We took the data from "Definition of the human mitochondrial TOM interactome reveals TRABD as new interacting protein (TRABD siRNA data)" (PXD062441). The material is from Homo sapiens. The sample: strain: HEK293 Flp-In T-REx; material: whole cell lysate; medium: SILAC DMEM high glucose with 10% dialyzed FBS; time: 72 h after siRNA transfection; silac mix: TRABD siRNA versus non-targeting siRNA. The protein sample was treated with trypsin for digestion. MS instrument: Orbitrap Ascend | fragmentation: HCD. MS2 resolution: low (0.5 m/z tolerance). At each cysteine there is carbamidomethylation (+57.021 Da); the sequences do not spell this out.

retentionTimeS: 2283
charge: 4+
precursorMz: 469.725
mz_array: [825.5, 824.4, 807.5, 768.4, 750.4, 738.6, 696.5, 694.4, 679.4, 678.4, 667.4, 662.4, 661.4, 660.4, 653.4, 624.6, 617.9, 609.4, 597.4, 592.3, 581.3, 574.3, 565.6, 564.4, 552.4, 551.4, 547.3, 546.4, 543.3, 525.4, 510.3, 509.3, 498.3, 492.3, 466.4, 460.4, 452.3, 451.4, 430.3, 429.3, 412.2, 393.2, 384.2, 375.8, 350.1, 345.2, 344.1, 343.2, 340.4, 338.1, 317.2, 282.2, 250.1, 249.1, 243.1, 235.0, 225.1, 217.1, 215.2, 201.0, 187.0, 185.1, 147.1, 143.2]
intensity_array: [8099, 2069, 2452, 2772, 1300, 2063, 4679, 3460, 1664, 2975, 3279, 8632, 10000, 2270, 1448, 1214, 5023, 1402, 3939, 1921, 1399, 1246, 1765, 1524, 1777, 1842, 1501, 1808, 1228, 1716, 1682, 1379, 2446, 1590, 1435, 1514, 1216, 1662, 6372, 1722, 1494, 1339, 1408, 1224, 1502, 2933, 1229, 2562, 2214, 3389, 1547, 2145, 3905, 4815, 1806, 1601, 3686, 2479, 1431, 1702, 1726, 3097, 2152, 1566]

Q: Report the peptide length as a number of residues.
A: The peptide has 16 residues.

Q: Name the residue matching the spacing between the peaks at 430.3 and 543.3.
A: Taking the difference yields 113.0, in agreement with leucine or isoleucine (L/I), residue mass 113.1.

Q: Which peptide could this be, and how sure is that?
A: SHLLNCCPHDVLSGTR(+10) (0.99)

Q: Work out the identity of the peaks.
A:
mz,ion
185.1,y1
343.2,y3
430.3,y4
543.3,y5
225.1,b2
338.1,b3
617.9,b10²⁺
667.4,b11²⁺
412.2,y4-H2O or b10³⁺

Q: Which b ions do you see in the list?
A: b2, b3, b10 and b11.

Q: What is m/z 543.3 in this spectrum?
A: It is y5 at m/z 543.3: the last 5 residues (LSGTR), charge 1+.

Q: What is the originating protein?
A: Putative RNA-binding protein Luc7-like 2 (LUC7L2, Q9Y383), residues 38 to 53.

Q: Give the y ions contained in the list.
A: y1, y3, y4 and y5.